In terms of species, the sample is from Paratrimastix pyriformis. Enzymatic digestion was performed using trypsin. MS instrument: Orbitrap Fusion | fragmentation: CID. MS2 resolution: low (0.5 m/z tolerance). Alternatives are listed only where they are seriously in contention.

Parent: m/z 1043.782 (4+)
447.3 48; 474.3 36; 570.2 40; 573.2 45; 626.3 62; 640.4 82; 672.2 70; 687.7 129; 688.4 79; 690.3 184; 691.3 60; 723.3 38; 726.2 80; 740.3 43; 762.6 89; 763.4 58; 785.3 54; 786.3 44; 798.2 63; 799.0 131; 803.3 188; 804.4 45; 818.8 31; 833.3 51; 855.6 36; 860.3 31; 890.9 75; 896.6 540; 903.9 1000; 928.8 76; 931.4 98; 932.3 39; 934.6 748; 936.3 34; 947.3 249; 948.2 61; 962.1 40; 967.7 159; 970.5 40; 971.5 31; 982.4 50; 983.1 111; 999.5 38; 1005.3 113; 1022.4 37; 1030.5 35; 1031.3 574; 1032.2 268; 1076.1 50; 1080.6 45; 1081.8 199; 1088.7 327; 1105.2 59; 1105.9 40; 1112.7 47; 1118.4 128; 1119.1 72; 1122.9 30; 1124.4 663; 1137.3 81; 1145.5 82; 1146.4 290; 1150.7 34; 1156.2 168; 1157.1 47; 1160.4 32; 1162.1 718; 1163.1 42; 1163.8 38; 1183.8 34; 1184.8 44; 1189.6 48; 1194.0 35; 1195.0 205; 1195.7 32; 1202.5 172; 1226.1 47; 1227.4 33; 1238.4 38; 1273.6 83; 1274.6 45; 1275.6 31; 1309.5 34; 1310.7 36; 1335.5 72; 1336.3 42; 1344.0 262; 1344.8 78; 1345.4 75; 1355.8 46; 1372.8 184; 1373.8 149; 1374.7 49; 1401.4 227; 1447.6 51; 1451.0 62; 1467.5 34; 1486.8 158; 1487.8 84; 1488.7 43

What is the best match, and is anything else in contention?
TDC[Carbamidomethyl]TLVIGANDIVNPDALDNPASPIANMPVIHAWEAK[TMT6plex]
Probability correct: 99%
Alternative assignments: -

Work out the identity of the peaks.
903.9	y14++
934.6	y24+++
1162.1	y31+++
1031.3	y17++
896.6	y23+++
1344.0	y23++
947.3	y15++
1195.0	y32+++
803.3	b7
690.3	b6
1372.8	b13
1202.5	y20++
1486.8	b14
1373.8	b13 isotope
1005.3	y26+++
931.4	b9
762.6	y4
1487.8	b14 isotope
1273.6	b12
640.4	y9++
1145.5	y19++
691.3	b6 isotope
447.3	y2
1274.6	b12 isotope
804.4	b7 isotope
573.2	b5-H2O
970.5	y6
932.3	b9 isotope
971.5	y6 isotope